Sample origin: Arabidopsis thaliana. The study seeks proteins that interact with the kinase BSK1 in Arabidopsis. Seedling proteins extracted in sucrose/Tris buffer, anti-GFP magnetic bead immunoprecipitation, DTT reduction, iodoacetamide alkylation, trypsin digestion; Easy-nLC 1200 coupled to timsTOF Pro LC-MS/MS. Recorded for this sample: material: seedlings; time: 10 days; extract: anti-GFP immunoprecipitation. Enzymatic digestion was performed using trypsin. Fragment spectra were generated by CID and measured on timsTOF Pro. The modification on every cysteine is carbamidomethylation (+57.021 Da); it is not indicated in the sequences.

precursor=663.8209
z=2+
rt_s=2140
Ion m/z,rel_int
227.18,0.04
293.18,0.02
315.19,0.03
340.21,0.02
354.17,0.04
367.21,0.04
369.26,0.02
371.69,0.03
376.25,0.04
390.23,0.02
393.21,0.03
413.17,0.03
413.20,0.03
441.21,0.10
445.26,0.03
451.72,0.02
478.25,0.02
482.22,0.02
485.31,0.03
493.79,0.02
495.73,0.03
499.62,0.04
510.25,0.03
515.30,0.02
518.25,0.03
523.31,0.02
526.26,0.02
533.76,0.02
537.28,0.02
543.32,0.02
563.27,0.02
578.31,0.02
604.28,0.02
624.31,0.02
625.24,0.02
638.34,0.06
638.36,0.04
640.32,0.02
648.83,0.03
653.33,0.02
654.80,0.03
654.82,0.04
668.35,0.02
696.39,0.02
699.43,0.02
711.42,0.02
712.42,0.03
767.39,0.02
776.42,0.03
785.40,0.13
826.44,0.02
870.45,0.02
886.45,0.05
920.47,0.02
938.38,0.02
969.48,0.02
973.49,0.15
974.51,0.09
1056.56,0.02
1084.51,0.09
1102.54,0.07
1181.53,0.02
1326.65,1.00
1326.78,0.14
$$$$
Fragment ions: y_4 = 523.31, y_5 +D = 638.34, y_6 +F = 785.40, y_6++ = 393.21, y_7 +T = 886.45, y_8 +S = 973.49, y_9 +E = 1102.54, b_3 +[-17.0265]-QLE = 354.17, b_4 +S = 441.21, y_6-H2O = 767.39, y_8-H2O++ = 478.25, y_9-H2O = 1084.51, parent-H2O++ = 654.82, parent = 1326.65
Proposed peptide: [-17.0265]-QLESTFDRYGK
Confidence: very likely
Elemental formula: C59H87N15O20; Mass error: +1.6 ppm; Cleavages seen: 6 of 10; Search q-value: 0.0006; Measured neutral mass: 1325.627 Da